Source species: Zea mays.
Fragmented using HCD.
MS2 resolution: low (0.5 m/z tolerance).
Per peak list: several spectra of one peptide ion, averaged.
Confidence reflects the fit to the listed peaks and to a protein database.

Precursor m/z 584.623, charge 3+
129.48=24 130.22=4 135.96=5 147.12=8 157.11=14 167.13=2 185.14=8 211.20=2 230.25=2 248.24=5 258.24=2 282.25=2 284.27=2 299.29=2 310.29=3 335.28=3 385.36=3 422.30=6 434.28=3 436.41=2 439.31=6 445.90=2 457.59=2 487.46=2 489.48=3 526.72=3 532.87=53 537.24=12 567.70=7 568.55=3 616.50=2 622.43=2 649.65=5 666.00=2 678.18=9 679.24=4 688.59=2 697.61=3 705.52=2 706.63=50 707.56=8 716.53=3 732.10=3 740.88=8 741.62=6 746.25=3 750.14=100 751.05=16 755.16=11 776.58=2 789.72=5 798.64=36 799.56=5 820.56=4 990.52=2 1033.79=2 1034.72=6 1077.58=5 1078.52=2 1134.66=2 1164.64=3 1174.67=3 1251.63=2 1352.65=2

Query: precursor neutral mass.
1750.847 Da, from (m/z − 1.00728) × 3.

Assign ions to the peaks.
m/z 147.12: y1
m/z 248.24: y2
m/z 335.28: y3
m/z 422.30: y4
m/z 820.56: y8
m/z 1134.66: y11
m/z 567.70: y11++
m/z 649.65: y12++
m/z 678.18: y13++
m/z 706.63: y14++
m/z 750.14: y15++
m/z 798.64: y16++
m/z 157.11: b2
m/z 705.52: y7-H2O
m/z 740.88: y15-H2O++
m/z 135.96: imm(Y)

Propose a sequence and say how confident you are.
GVPSGGYASRPTAESSTK 0.99

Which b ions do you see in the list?
b2.